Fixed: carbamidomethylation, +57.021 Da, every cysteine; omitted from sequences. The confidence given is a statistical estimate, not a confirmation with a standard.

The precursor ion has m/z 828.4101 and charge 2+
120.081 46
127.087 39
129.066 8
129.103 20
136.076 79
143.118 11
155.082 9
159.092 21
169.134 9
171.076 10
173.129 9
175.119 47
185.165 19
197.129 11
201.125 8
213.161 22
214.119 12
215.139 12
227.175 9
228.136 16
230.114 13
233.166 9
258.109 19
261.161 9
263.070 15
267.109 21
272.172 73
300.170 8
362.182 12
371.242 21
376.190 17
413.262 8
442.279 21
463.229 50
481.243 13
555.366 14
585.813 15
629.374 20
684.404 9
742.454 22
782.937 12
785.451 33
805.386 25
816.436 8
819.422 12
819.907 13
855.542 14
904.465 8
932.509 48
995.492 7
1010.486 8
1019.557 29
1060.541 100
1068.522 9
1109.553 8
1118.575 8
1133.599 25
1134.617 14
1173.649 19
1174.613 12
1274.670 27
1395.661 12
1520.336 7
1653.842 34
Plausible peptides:
1) LFDM(+15.99)NSFTELAVPR, 0.99
Molecular formula: C74H114N18O23S
Peak annotations: y2+ = 272.172, y1+ = 175.119, imm. F = 120.081, y7+ = 785.451, y9+ = 1019.557, y10+ = 1133.599, y4+ = 442.279, y3+ = 371.242, b3+ = 376.190, y5+ = 555.366, y12+ = 1395.661, b2+ = 261.161, y6+ = 684.404, a2+ = 233.166

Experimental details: The sample comes from Pseudomonas aeruginosa BWHPSA046. Recorded for this sample: strain: PAO1; material: total cell lysate; extract: streptavidin enrichment of desthiobiotin-clicked proteins. Enzyme used for proteolysis: trypsin. MS used: Q Exactive Plus. Where isotope peaks gave a fragment's charge, it was converted to its singly charged m/z.